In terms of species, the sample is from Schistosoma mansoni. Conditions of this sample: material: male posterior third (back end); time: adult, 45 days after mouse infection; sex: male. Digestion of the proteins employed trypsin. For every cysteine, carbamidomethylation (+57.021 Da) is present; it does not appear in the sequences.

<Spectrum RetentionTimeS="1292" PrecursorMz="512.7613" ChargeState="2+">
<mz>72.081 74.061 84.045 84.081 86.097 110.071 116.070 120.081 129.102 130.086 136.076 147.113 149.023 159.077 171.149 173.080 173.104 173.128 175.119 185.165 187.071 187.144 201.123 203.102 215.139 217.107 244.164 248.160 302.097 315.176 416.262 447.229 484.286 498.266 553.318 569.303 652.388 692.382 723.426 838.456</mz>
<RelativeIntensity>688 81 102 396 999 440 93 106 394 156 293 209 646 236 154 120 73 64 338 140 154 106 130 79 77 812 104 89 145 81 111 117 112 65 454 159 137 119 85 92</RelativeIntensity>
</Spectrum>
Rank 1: N[Deamidated]ADAVHQIR, probability 0.98
Mods: deamidation on N1; Formula: C42H69N15O15; Backbone bonds with an ion: 6 of 8; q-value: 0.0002; Species: Schistosoma mansoni; Neutral mass: 1023.508 Da
Ion assignments: y1 (175.119) | y3 (416.262) | y4 (553.318) | y5 (652.388) | y6 (723.426) | y7 (838.456) | b2 (187.071) | b3 (302.097) | a2 (159.077) | imm V (72.081) | imm Q-NH3 (84.045) | imm L/I (86.097) | imm H (110.071)